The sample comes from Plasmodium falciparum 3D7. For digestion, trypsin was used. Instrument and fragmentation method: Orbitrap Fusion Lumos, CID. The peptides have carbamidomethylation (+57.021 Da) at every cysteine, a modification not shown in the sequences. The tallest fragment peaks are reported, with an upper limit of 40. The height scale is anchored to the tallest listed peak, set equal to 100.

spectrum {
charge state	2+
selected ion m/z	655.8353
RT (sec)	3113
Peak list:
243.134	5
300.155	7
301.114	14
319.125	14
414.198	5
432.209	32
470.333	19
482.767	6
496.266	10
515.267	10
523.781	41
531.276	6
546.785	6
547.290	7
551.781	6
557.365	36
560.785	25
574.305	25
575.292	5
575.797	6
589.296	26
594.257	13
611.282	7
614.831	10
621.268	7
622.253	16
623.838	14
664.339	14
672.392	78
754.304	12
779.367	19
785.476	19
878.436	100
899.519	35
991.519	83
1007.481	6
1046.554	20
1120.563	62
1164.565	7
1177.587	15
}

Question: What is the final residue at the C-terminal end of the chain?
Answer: Residue: lysine (K).

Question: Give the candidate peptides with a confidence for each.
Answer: YTM(ox)NLDSPLLK
Estimated probability: 99%

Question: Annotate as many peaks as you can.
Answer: 470.333 = y4, 557.365 = y5, 672.392 = y6, 785.476 = y7, 899.519 = y8, 1046.554 = y9, 523.781 = y9^2+, 574.305 = y10^2+, 754.304 = b6, 1164.565 = b10, 515.267 = y9-NH3^2+, 621.268 = b5-H2O, 622.253 = b5-NH3, 623.838 = parent-CH4SO^2+